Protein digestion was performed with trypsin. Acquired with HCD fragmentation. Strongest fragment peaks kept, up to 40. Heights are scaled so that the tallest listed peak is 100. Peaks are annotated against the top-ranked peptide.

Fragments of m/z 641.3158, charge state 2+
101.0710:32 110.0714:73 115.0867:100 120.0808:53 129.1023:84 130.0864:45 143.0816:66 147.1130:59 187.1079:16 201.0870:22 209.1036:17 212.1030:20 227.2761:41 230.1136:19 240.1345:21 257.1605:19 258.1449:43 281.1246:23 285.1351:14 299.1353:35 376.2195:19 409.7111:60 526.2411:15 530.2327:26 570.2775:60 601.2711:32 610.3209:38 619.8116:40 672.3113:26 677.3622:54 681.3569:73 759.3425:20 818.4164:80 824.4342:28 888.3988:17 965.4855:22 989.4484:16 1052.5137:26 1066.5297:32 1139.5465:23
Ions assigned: [(101.0710, "imm. Q"), (110.0714, "imm. H"), (115.0867, "a1"), (120.0808, "imm. F"), (129.1023, "y1-H2O"), (130.0864, "y1-NH3"), (143.0816, "b1"), (147.1130, "y1"), (209.1036, "int. HA"), (212.1030, "b2-H2O"), (230.1136, "b2"), (257.1605, "y2-H2O"), (258.1449, "y2-NH3"), (285.1351, "int. FH"), (299.1353, "b3-H2O"), (376.2195, "y3"), (409.7111, "y7 2+"), (570.2775, "y10 2+"), (601.2711, "b5"), (610.3209, "y5"), (672.3113, "b6"), (681.3569, "y6"), (759.3425, "b7"), (818.4164, "y7"), (888.3988, "b8-H2O"), (965.4855, "y8"), (989.4484, "b9-H2O"), (1052.5137, "y9"), (1139.5465, "y10")]
Proposed peptide: [Carbamyl]-VSSFHASFTQK
Reliability: 85%
PTMs: carbamylation on the N-terminus
Chemical formula: C57H84N16O18
Theoretical neutral mass: 1280.6150 Da
Mass error: +1.6 ppm
Bonds covered: 9 of 10
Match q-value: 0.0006
Measured neutral mass: 1280.617 Da
Order taken from the database: T9-Q10